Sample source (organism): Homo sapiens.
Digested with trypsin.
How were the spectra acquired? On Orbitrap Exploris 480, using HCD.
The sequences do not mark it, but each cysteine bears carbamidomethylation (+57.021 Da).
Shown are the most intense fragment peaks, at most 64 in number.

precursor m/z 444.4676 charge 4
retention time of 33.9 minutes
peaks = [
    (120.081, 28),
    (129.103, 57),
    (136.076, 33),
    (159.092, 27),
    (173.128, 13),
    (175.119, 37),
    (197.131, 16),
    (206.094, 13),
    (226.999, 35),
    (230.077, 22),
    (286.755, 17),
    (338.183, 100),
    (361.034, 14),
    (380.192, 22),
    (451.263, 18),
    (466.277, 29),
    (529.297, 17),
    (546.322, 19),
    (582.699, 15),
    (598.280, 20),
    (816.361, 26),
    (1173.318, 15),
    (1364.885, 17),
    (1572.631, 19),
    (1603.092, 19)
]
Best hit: KCGWFHPPANEIYR
Confidence: highly likely
PTMs: only the fixed ones; Calculated monoisotopic mass: 1773.8409 Da; Error: +0.2 ppm; Share of listed intensity explained: 48%; Bonds covered: 5 of 13
Interpreted peaks: 338.183 [y2], 175.119 [y1], 136.076 [imm(Y)], 120.081 [imm(F)], 159.092 [imm(W)], 816.361 [b6], 380.192 [PPAN internal], 598.280 [b10^2], 451.263 [y3]